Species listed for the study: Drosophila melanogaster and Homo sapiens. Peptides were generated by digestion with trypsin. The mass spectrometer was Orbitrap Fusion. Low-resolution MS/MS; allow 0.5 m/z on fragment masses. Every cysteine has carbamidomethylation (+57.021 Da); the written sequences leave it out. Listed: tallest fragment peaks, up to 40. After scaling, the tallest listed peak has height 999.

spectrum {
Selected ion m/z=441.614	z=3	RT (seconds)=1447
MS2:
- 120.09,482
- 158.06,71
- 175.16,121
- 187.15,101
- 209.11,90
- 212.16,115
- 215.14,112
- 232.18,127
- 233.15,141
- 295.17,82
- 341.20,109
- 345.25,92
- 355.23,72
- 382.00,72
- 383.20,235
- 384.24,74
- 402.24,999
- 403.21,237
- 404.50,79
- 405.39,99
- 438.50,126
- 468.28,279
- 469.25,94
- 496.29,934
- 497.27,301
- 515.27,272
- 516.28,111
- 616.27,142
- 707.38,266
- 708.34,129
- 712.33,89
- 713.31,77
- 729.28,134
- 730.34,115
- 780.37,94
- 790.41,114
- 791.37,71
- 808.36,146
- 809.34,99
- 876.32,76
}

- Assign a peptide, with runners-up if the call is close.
  RLLLPNTLGLGR
Posterior probability: 99%

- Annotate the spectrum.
  175.16 (y1) | 232.18 (y2) | 345.25 (y3) | 402.24 (y4) | 515.27 (y5) | 616.27 (y6) | 383.20 (b3) | 496.29 (b4) | 707.38 (b6) | 808.36 (b7) | 404.50 (b7^2) | 158.06 (y1-NH3) | 215.14 (y2-NH3) | 712.33 (y7-H2O) | 790.41 (b7-H2O) | 355.23 (a3) | 468.28 (a4) | 403.21 (y4 isotope) | 497.27 (b4 isotope) | 516.28 (y5 isotope) | 708.34 (b6 isotope) | 809.34 (b7 isotope)

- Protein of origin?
  Heat shock protein 27 (Hsp27, P02518, Drosophila melanogaster), residues 43 to 54.

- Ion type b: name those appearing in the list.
  b3, b4, b6 and b7.

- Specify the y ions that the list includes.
  y1, y2, y3, y4, y5 and y6.